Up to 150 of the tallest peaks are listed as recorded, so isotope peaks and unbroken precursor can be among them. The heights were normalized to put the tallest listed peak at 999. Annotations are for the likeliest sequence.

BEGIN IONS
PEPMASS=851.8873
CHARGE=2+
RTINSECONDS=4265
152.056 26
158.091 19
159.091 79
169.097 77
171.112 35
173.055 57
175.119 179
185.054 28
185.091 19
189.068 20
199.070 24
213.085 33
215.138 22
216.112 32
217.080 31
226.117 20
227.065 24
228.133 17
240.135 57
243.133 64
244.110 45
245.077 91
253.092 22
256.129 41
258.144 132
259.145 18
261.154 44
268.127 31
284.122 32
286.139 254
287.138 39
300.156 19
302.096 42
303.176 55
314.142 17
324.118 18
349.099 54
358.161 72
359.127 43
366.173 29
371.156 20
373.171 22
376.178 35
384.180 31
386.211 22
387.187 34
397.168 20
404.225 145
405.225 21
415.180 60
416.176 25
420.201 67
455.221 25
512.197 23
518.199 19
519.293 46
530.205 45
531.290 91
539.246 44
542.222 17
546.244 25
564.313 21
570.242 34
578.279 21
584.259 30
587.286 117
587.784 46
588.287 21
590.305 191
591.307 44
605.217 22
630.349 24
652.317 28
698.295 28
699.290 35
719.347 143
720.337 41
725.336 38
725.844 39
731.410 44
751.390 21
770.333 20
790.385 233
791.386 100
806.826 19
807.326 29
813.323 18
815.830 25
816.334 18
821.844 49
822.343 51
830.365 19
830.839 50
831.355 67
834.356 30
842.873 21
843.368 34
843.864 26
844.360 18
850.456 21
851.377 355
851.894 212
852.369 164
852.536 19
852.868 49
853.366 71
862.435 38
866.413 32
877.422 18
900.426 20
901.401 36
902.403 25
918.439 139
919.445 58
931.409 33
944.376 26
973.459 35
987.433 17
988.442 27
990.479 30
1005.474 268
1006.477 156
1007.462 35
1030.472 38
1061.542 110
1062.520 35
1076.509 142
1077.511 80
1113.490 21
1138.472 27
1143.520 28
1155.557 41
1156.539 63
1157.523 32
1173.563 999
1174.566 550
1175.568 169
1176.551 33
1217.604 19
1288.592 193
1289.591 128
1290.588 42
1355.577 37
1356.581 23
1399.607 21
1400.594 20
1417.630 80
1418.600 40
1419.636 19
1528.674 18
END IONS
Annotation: 175.119 (y1 +R); 303.176 (y2 +Q); 404.225 (y3 +T); 590.305 (y4 +W); 719.347 (y5 +E); 790.385 (y6 +A); 918.439 (y7 +Q); 1005.474 (y8 +S); 1076.509 (y9 +A); 1173.563 (y10 +P); 587.286 (y10 2+); 1288.592 (y11 +D); 1417.630 (y12 +E); 173.055 (b2 +DG); 286.139 (b3 +L); 415.180 (b4 +E); 530.205 (b5 +D); 698.295 (b7 +PA); 1400.594 (b13); 158.091 (y1-NH3); 386.211 (y3-H2O); 900.426 (y7-H2O); 988.442 (y8-NH3); 1155.557 (y10-H2O); 1156.539 (y10-NH3); 578.279 (y10-H2O 2+); 1399.607 (y12-H2O); 268.127 (b3-H2O); 397.168 (b4-H2O); 512.197 (b5-H2O); 258.144 (a3); 387.187 (a4); 842.873 (prec-H2O 2+); 843.368 (prec-NH3 2+); 169.097 (int PA); 171.112 (int GL); 185.091 (int DP-CO); 213.085 (int DP); 215.138 (int LE-CO); 217.080 (int ED-CO); 227.065 (int ED-H2O); 243.133 (int LE); 245.077 (int ED); 256.129 (int PAS); 284.122 (int DPA); 300.156 (int GLE); 358.161 (int LED); 371.156 (int DPAS); 416.176 (int SQAE); 455.221 (int PASQA); 159.091 (immonium W); 259.145 (a3 M+1); 405.225 (y3 M+1); 587.784 (y10 2+ M+1); 588.287 (y10 2+ M+2); 591.307 (y4 M+1); 791.386 (y6 M+1); 843.864 (prec-NH3 2+ M+1); 844.360 (prec-NH3 2+ M+2); 919.445 (y7 M+1); 1006.477 (y8 M+1); 1077.511 (y9 M+1); 1174.566 (y10 M+1); 1175.568 (y10 M+2); 1289.591 (y11 M+1); 1290.588 (y11 M+2)
Proposed peptide: DGLEDPASQAEWTQR (99%)
Error: +0.4 ppm | Share of listed intensity explained: 64% | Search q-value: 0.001

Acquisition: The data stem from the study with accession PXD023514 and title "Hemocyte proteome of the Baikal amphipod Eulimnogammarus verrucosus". Digestion enzyme: trypsin. Note that the instrument was Q Exactive.